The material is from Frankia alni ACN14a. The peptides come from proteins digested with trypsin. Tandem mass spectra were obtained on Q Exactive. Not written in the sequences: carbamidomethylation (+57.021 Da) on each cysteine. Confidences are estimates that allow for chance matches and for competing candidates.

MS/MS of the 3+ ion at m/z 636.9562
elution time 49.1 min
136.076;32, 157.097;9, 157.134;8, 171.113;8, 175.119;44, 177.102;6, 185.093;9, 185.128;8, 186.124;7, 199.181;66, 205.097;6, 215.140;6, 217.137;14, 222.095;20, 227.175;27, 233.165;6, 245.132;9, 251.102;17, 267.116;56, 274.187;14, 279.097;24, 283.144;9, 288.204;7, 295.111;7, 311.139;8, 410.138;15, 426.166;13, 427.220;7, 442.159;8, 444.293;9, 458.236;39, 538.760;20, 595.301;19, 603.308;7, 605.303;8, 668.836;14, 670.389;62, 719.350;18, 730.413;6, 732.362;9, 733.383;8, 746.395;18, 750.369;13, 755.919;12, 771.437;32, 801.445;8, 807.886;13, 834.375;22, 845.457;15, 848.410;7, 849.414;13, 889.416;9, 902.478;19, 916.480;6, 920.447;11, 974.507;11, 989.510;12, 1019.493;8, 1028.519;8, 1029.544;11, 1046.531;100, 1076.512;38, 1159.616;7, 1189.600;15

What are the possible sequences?
1) MYDYFLGGKDNFPADR, high, 99%

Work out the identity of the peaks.
136.076 -> immonium Y, 175.119 -> y(1), 267.116 -> a(2), 295.111 -> b(2), 410.138 -> b(3), 426.166 -> int DYF, 442.159 -> int YDY, 458.236 -> y(4), 538.760 -> y(10)++, 595.301 -> y(11)++, 605.303 -> y(5), 668.836 -> y(12)++, 719.350 -> y(6), 750.369 -> y(13)++, 807.886 -> y(14)++, 834.375 -> y(7), 889.416 -> y(15)++, 1019.493 -> y(9), 1076.512 -> y(10), 1189.600 -> y(11)

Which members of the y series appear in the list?
y1, y4, y5, y6, y7, y9, y10, y11, y12, y13, y14 and y15.

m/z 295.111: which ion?
The ion at m/z 295.111 is b(2), corresponding to the first 2 residues (MY), charge 1+.

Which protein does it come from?
Methyltransferase (FRAAL4831, Q0RGB6), residues 29 to 44; the same sequence is also encoded elsewhere (other genes: 1).

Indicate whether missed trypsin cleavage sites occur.
The enzyme failed to cut after K9, giving a count of 1.